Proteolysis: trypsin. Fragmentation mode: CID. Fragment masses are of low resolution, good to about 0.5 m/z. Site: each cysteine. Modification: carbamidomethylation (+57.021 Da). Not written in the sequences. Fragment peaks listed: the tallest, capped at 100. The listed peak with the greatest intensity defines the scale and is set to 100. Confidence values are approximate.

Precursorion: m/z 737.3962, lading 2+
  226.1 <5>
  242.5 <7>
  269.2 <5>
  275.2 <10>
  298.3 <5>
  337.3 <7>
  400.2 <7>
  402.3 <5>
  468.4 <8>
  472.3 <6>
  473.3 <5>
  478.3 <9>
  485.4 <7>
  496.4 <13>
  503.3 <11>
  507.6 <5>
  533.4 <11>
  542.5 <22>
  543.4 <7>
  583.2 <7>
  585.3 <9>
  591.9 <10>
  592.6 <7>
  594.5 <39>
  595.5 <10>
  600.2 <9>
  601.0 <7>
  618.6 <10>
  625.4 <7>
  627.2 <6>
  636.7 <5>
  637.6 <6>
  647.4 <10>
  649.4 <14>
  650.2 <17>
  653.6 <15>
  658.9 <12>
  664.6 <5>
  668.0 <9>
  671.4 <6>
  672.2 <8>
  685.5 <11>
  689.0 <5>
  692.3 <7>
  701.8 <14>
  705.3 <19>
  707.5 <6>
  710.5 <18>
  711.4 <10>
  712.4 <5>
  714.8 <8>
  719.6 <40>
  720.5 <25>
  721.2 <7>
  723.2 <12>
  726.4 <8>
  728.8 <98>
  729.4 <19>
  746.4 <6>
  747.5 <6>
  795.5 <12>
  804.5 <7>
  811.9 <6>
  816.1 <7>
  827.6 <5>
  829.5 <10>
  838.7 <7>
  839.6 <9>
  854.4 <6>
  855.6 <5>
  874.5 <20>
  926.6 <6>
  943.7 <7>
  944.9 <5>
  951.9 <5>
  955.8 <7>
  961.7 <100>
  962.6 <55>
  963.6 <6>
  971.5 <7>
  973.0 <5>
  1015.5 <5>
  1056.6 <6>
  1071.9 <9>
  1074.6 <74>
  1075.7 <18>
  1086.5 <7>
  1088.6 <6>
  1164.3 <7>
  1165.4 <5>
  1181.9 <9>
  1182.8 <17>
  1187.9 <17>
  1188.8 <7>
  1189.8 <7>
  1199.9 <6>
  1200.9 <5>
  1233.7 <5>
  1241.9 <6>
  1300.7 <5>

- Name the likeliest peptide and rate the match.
  ASQILSQQDDIKK, confident

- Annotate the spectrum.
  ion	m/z
y2+	275.2
y4+	503.3
y5+	618.6
y6+	746.4
y7+	874.5
y8+	961.7
y9+	1074.6
y10+	1187.9
y10++	594.5
b4+	400.2
b9+	971.5
b10+	1086.5
b11+	1199.9
y9-H2O+	1056.6
b3-H2O+	269.2
b5-NH3+	496.4
b7-H2O+	710.5
b8-NH3+	839.6
b11-NH3+	1182.8
precursor-H2O++	728.8
y8+ 13C	962.6
y9+ 13C	1075.7
y10+ 13C	1188.8
b11+ 13C	1200.9

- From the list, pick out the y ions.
  y2, y4, y5, y6, y7, y8, y9 and y10.

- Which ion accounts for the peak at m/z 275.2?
  m/z 275.2 is assigned as y2+, that is, the last 2 residues (KK), charge 1+.

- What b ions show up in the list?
  b4, b9, b10 and b11.

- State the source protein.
  Type I restriction enzyme SauMu50ORF195P endonuclease subunit (hsdR, Q99X26), residues 280 to 292.